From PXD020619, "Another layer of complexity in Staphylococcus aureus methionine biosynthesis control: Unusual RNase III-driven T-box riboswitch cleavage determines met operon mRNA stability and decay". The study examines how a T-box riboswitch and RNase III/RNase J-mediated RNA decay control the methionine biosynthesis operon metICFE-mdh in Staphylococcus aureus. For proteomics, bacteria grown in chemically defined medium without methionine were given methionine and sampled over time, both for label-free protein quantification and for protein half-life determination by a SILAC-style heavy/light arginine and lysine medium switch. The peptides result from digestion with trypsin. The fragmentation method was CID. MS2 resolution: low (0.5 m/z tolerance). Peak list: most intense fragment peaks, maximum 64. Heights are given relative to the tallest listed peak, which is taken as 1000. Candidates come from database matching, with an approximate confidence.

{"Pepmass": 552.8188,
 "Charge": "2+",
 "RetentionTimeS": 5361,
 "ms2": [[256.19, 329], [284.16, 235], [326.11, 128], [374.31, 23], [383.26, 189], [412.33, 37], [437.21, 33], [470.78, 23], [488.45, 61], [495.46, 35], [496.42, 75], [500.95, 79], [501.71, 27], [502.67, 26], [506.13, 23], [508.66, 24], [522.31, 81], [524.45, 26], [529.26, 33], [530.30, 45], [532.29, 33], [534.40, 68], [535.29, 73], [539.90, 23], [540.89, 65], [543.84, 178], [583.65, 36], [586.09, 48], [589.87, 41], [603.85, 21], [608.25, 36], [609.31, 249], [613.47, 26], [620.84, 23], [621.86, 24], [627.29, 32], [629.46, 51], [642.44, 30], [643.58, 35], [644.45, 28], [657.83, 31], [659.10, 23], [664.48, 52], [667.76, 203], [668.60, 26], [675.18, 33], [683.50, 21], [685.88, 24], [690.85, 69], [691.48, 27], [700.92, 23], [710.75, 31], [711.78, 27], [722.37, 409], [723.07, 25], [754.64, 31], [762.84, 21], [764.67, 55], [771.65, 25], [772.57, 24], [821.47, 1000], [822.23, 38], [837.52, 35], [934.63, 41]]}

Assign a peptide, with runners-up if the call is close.
#1 [Carbamidomethyl]-LLVISPYDK: high, 85%

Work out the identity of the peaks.
522.31: y4+; 609.31: y5+; 722.37: y6+; 821.47: y7+; 934.63: y8+; 284.16: b2+; 383.26: b3+; 496.42: b4+; 256.19: a2+; 543.84: prec-H2O++

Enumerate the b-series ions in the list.
b2, b3 and b4.